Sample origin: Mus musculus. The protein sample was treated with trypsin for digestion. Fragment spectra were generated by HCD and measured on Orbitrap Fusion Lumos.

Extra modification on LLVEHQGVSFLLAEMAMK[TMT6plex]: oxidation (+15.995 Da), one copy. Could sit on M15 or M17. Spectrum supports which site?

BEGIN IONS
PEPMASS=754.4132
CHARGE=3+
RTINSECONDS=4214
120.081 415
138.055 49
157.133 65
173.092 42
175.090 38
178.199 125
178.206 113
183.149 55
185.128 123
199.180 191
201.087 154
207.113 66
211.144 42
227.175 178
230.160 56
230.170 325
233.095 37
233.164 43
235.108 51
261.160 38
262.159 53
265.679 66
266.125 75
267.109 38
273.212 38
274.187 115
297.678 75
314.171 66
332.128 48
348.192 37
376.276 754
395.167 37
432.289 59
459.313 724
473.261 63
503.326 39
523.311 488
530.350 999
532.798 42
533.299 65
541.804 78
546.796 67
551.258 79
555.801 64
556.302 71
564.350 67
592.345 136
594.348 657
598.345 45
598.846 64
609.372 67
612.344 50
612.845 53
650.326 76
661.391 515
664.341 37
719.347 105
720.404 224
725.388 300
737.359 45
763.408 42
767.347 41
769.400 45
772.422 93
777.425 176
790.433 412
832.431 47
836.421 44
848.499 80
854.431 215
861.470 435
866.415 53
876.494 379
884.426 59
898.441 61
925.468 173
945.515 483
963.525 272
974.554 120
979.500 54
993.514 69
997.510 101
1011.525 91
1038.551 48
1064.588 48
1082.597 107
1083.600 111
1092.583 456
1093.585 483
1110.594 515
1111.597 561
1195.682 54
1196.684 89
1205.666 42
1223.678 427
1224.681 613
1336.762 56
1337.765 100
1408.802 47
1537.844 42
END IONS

Assigned site M17: LLVEHQGVSFLLAEMAM[Oxidation]K[TMT6plex]. y3++ at 297.678, y2+ at 523.311 and y3+ at 594.348 can be matched with the modification on M17, but not with it on M15.

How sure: 99%
Explained peaks: y1+ +K[TMT6plex] at 376.276, y2+ +M[Oxidation] at 523.311, y2++ at 262.159, y3+ +A at 594.348, y3++ at 297.678, y4+ +M at 725.388, y5+ +E at 854.431, y6+ +A at 925.468, y7+ +L at 1038.551, b2+ +LL at 227.175, b5+ +VEH at 592.345, b6+ +Q at 720.404, b7+ +G at 777.425, b8+ +V at 876.494, b9+ +S at 963.525, b10+ +F at 1110.594, b10++ at 555.801, b11+ +L at 1223.678, b11++ at 612.344, b12+ +L at 1336.762, y2-CH4SO+ at 459.313, y2-CH4SO++ at 230.160, y3-CH4SO+ at 530.350, y3-CH4SO++ at 265.679, y4-CH4SO+ at 661.391, y5-CH4SO+ at 790.433, y5-H2O+ at 836.421, y6-CH4SO+ at 861.470, y7-CH4SO+ at 974.554, b9-H2O+ at 945.515, b9-H2O++ at 473.261, b10-H2O+ at 1092.583, b10-H2O++ at 546.796, b11-H2O+ at 1205.666, a2+ at 199.180, a5+ at 564.350, a8+ at 848.499, a10+ at 1082.597, a11+ at 1195.682, LA-CO internal at 157.133, AE-CO internal at 173.092, LA internal at 185.128, AE internal at 201.087, SF-CO internal at 207.113, FL-CO internal at 233.164, SF internal at 235.108, FL internal at 261.160, HQ internal at 266.125, EH internal at 267.109, LAE internal at 314.171, AEM internal at 332.128, SFL internal at 348.192, EHQ internal at 395.167, immonium F at 120.081, cleaved tag at 230.170, b10++ iso1 at 556.302, b11++ iso1 at 612.845, a10+ iso1 at 1083.600, b10-H2O+ iso1 at 1093.585, b10+ iso1 at 1111.597, b11+ iso1 at 1224.681